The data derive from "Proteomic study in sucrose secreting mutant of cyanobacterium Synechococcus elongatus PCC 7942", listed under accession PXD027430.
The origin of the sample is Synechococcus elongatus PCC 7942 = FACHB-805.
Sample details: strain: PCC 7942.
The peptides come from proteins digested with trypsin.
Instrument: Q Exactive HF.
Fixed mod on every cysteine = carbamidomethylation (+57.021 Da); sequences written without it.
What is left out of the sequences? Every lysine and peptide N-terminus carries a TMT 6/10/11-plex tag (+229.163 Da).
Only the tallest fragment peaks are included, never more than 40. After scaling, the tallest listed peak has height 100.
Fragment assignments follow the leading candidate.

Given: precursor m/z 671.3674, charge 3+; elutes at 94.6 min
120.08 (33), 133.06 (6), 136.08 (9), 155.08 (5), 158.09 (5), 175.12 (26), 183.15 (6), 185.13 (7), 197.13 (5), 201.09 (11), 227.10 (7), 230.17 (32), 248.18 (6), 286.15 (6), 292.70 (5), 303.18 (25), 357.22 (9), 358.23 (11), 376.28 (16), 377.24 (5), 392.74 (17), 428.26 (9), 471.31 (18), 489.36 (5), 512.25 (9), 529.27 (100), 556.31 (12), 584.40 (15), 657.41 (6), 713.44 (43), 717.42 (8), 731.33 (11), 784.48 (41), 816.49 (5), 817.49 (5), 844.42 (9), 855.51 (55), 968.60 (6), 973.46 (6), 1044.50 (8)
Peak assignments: 175.12 [y1 +R], 303.18 [y2 +Q], 529.27 [y4 +PE], 731.33 [y6 +SD], 844.42 [y7 +L], 973.46 [y8 +E], 1044.50 [y9 +A], 358.23 [b1 +Q], 471.31 [b2 +L], 584.40 [b3 +L], 713.44 [b4 +E], 784.48 [b5 +A], 855.51 [b6 +A], 968.60 [b7 +I], 158.09 [y1-NH3], 286.15 [y2-NH3], 512.25 [y4-NH3], 185.13 [internal-AI], 201.09 [internal-EA], 227.10 [internal-PE], 230.17 [whole tag]
Rank 1: QLLEAAIAELSDPEQR, 0.99
Molecular formula: C84[13C]4H147N22[15N]O30 | Mass error: +0.7 ppm | Intensity explained: 72% | Bond coverage: 13 of 15 | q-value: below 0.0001 | From protein: Cell division protein Ftn2 (Synpcc7942_1943, Q93AK0) | Protein positions: 48-63 | Protein's organism: Synechococcus elongatus | Neutral mass: 2011.080 Da | Order not shown by the fragments: S11-D12, P13-E14